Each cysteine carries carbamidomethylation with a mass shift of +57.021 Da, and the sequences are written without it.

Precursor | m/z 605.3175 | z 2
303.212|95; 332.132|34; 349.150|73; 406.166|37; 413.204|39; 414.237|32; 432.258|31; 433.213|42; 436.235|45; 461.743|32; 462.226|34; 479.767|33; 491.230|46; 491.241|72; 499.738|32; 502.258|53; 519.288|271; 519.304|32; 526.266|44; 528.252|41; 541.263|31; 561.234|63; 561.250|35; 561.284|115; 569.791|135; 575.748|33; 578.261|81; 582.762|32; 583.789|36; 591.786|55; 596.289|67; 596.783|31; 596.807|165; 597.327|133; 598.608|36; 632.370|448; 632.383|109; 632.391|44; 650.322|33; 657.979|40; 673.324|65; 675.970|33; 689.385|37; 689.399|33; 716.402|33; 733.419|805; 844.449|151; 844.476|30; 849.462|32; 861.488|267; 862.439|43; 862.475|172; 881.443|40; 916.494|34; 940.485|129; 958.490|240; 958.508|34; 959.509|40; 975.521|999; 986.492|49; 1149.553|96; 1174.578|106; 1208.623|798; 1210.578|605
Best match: AYNQTLSEKR
Probability: 99%
Next best: none found
PTMs: none
Molecular formula: C51H84N16O18
Calculated monoisotopic mass: 1208.6149 Da
Precursor error: +4.5 ppm
Matched intensity: 53%
Species: Chryseobacterium nematophagum
Observed mass: 1208.620 Da
Order taken from the database: K9-R10
Identified fragments: y2 (303.21) | b3 (349.15) | y3 (432.26) | y4-NH3 (502.26) | y4 (519.29) | b5-NH3 (561.23) | y9-NH3++ (561.28) | y9++ (569.79) | b5 (578.26) | prec-NH3++ (596.81) | y5 (632.37) | b6-H2O (673.32) | y6-NH3 (716.40) | y6 (733.42) | y7-NH3 (844.45) | y7 (861.49) | y8-NH3 (958.49) | y8 (975.52)

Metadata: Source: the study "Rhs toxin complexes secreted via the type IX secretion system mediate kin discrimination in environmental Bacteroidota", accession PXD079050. The sample was prepared from Chryseobacterium nematophagum. Sample details: material: culture supernatant (secreted proteins); time: overnight culture; extract: TCA precipitation. Digestion was done with trypsin. The measurements were made on timsTOF HT.